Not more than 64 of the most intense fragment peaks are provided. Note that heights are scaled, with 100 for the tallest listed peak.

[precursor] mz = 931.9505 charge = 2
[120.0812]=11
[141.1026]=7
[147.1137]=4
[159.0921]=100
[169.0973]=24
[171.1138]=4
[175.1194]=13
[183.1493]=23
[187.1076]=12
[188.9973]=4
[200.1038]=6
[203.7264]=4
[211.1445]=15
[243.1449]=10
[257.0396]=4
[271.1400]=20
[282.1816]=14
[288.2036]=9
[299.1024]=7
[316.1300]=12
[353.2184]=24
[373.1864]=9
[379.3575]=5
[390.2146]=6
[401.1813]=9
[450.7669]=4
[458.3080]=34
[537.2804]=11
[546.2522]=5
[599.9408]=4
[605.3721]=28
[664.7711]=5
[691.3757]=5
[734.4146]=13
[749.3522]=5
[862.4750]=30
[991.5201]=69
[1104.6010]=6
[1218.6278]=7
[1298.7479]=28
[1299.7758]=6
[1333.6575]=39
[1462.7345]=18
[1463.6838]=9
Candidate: DVWEDNLEQEFGIIR, 0.99
Elemental formula: C83H123N21O28; Explained intensity: 62%; Bond coverage: 11 of 14; Protein: poly(A)-specific ribonuclease (Tb06.3D8.300, Q583U3); Position in protein: 52-66; Precursor neutral mass: 1861.886 Da
Marked peaks: 120.08 (imm(F)) | 159.09 (imm(W)) | 171.11 (internal-GI) | 175.12 (y(1)) | 187.11 (a(2)) | 288.20 (y(2)) | 316.13 (internal-WE) | 373.19 (a(3)) | 401.18 (b(3)) | 458.31 (y(4)) | 605.37 (y(5)) | 734.41 (y(6)) | 862.48 (y(7)) | 991.52 (y(8)) | 1104.60 (y(9)) | 1218.63 (y(10)) | 1333.66 (y(11)) | 1462.73 (y(12))

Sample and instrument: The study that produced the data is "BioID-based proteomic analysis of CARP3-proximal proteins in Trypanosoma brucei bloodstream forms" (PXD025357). The analysed material came from Trypanosoma brucei. Recorded for this sample: material: cells; time: bloodstream form. The digest was prepared with trypsin. Tandem mass spectra were obtained on Q Exactive. Processing: isotope clusters collapsed and converted to charge 1; other peaks left as measured.